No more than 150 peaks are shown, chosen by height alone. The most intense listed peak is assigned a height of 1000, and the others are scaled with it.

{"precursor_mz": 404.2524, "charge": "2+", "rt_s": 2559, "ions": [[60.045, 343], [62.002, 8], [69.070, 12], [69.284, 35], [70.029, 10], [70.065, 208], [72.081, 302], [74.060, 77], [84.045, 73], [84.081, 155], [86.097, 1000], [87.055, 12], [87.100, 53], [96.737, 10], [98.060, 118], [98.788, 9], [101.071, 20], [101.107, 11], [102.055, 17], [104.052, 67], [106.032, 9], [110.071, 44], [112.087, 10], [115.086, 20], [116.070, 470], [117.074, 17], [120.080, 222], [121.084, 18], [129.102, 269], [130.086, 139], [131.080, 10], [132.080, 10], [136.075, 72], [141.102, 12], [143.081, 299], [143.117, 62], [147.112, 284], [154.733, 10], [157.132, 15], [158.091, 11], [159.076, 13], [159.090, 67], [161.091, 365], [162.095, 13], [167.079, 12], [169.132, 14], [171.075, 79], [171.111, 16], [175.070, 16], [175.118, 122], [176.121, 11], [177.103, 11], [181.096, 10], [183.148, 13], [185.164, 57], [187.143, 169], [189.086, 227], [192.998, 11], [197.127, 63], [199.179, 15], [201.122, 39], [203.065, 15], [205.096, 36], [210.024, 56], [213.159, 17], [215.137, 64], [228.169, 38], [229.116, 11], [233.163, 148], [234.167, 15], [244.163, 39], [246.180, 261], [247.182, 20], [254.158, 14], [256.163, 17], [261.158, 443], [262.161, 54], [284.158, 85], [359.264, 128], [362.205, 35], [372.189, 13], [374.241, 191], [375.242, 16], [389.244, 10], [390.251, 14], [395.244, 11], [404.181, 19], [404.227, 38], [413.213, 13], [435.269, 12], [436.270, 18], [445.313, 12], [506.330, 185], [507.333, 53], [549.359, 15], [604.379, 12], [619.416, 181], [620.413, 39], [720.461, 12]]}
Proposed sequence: STLFLVK (near certain)
Mods: none
Formula: C39H66N8O10
Theoretical neutral mass: 806.4902 Da
Explained intensity: 71%
Backbone bonds with an ion: 6 of 6
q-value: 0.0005
Protein: Ubiquilin (PHATRDRAFT_44323, B7FTQ2)
Residues: 84-90
Neutral mass: 806.490 Da
Stretches of unproven order: none
Peak identities:
y1 147.112
y2 246.180
y3 359.264
y4 506.330
y5 619.416
y6 720.461
b2 189.086
y1-H2O 129.102
y1-NH3 130.086
y2-H2O 228.169
b2-H2O 171.075
b3-H2O 284.158
a1 60.045
a2 161.091
precursor-H2O²⁺ 395.244
internal-LV-CO 185.164
internal-TL-CO 187.143
internal-TL-H2O 197.127
internal-LV 213.159
internal-TL 215.137
internal-LF-CO 233.163
internal-LF 261.158
internal-TLF 362.205
internal-LFL 374.241
immonium V 72.081
immonium T 74.060
immonium K-NH3 84.081
immonium L/I 86.097
immonium K 101.107
immonium F 120.080
immonium L/I+i 87.100
immonium F+i 121.084
a2+i 162.095
internal-LF-CO+i 234.167
y2+i 247.182
internal-LF+i 262.161
internal-LFL+i 375.242
y4+i 507.333
y5+i 620.413

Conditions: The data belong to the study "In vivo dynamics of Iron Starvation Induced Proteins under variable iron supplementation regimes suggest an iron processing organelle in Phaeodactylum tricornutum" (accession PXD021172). The sample was taken from Phaeodactylum tricornutum. Experimental condition: material: cells. enzyme=trypsin. Which instrument? Q Exactive Plus.